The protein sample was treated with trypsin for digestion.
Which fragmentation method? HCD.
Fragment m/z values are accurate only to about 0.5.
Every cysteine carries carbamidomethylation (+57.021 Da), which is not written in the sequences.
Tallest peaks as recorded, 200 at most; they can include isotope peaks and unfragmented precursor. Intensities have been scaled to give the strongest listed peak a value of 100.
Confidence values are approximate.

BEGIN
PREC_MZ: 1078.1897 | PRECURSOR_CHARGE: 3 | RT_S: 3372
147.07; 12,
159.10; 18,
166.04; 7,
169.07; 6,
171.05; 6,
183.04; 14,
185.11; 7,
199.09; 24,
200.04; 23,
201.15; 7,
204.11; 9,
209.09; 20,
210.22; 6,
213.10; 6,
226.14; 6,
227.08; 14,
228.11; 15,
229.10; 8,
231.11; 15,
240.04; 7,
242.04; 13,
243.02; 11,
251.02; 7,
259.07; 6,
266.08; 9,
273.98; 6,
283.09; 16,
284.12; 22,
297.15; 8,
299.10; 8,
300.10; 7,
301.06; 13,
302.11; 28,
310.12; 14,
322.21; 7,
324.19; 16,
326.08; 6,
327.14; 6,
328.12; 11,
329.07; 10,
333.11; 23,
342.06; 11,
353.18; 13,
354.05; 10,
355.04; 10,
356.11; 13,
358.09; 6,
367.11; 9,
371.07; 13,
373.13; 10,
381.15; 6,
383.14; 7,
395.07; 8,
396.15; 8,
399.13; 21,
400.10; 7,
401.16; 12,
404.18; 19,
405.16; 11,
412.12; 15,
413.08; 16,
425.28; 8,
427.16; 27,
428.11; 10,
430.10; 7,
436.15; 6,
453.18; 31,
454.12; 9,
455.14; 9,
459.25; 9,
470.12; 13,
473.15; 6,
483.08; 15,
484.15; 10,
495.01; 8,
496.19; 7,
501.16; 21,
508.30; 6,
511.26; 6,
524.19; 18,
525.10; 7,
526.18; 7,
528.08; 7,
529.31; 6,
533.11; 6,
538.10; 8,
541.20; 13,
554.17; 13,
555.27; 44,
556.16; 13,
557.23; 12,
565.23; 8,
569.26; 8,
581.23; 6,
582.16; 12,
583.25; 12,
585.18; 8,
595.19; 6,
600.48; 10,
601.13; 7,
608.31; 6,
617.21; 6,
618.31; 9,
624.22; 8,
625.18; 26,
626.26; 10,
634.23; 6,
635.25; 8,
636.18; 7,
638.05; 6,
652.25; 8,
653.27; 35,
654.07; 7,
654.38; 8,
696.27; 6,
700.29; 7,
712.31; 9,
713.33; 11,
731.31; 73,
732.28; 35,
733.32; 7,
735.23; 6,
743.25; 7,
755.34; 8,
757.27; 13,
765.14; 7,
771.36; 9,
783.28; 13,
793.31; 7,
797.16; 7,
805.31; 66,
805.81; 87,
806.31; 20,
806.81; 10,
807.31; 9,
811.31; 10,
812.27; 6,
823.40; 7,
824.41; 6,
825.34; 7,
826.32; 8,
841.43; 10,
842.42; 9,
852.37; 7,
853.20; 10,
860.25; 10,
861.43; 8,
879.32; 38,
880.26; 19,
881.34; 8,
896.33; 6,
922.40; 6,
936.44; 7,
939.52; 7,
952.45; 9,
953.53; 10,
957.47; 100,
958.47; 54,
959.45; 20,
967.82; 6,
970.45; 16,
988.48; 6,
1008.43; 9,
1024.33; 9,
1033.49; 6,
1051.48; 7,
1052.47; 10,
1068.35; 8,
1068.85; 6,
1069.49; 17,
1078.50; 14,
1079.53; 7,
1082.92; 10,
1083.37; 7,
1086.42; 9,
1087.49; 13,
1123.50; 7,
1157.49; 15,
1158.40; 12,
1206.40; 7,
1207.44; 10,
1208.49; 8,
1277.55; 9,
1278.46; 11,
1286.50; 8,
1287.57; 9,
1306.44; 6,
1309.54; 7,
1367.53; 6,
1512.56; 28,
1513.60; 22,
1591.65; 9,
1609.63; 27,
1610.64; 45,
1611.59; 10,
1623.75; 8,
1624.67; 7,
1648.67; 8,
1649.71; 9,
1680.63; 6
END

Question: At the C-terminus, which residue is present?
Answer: Lysine, symbol K.

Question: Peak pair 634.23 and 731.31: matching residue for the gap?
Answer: The difference is 97.08, which corresponds to proline (P), residue mass 97.05.

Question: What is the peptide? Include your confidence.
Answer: AQTEAVQLEVKPEEAPPEEAEPEPTEAWK - 0.99

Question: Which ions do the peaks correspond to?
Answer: y1+ at 147.07, imm. W at 159.10, b2-NH3+ at 183.04, b3-H2O+ at 283.09, b3+ at 301.06, y2+ at 333.11, y3+ at 404.18, b4-H2O+ at 412.12, b4-NH3+ at 413.08, b4+ at 430.10, b5+ at 501.16, b6-NH3+ at 583.25, y5-NH3+ at 617.21, y5+ at 634.23, b13++ at 712.31, y6-H2O+ at 713.33, y6+ at 731.31, y6+ M+1 at 732.28, y14++ at 805.81, b8-H2O+ at 823.40, b8+ at 841.43, b9-H2O+ at 952.45, y8+ at 957.47, y8+ M+1 at 958.47, b9+ at 970.45, b10-H2O+ at 1051.48, b10-NH3+ at 1052.47, b10+ at 1069.49, y19++ at 1082.92, y9+ at 1086.42, y10+ at 1157.49, y10+ M+1 at 1158.40, y11+ at 1286.50, y13+ at 1512.56, y13+ M+1 at 1513.60, y14+ at 1609.63, b15+ at 1623.75, b15+ M+1 at 1624.67, y15+ at 1680.63

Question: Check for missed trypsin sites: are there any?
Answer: There are none.